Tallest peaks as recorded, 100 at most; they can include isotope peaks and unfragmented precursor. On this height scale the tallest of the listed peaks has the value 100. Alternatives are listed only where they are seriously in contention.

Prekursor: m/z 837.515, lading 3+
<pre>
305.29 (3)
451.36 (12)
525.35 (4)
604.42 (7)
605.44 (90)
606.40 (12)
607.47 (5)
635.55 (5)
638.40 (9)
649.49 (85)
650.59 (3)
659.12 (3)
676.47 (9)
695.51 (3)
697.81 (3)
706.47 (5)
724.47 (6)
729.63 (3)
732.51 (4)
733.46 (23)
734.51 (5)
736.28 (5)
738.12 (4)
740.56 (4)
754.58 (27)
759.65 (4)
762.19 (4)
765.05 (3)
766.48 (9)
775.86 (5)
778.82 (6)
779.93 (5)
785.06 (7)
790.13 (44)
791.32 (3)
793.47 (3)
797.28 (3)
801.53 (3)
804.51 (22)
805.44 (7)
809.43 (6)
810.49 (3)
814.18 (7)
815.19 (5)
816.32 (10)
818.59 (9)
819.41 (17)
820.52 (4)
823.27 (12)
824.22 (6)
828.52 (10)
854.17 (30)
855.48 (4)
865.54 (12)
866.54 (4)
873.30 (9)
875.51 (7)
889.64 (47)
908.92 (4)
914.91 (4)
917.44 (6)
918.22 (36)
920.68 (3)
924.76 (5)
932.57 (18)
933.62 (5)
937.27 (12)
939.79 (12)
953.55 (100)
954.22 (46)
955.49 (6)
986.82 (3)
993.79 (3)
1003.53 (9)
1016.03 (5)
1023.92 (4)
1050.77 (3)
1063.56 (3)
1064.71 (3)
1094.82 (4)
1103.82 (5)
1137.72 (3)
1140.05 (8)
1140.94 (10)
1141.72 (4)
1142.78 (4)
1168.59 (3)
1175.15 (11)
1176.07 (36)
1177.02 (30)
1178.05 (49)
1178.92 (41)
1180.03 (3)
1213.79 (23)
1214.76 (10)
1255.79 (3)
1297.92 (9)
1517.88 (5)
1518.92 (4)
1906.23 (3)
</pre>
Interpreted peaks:
451.36  y1
605.44  y3
676.47  y4
733.46  y5
804.51  y6
875.51  y7
932.57  y8
1003.53  y9
1213.79  y11
823.27  y12^2
873.30  y13^2
937.27  y15^2
525.35  b2
638.40  b3
695.51  b4
766.48  b5
865.54  b6
1297.92  b7
649.49  b7^2
754.58  b9^2
790.13  b10^2
818.59  b11^2
854.17  b12^2
889.64  b13^2
918.22  b14^2
1906.23  b15
953.55  b15^2
606.40  y3 iso1
734.51  y5 iso1
805.44  y6 iso1
866.54  b6 iso1
933.62  y8 iso1
1214.76  y11 iso1
Peptide call: [+304.2071]-GYLGAVK[+304.2071]PLAGAAGAPGK[+304.2071]
Match probability: 0.99
Could also be: -
PTMs: a TMTpro tag on the N-terminus, a TMTpro tag on K7 and a TMTpro tag on K18 | Share of listed intensity explained: 58% | Bonds covered: 14 of 17 | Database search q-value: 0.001 | Protein: E3 SUMO-protein ligase CBX4 (CBX4, O00257) | Observed mass: 2509.523 Da

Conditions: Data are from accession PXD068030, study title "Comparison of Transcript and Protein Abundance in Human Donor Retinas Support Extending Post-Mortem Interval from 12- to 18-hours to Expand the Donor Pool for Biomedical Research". Material from Homo sapiens was analysed. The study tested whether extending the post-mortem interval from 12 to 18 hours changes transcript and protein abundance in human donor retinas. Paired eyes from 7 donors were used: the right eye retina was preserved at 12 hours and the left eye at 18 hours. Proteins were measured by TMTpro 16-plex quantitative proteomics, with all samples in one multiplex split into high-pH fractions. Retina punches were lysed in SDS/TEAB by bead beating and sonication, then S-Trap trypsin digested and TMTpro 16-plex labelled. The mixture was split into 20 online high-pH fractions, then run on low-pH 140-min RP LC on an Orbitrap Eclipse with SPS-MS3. Sample conditions: material: retina (macular punch inferior to fovea); mixed in multiplex: post-mortem interval 12 h and 18 h, 7 donors; fraction: high pH fraction 40% acetonitrile. Proteolytic enzyme: trypsin. Precursors were fragmented using CID; instrument: Orbitrap Eclipse. Fragment tolerance: 0.5 m/z.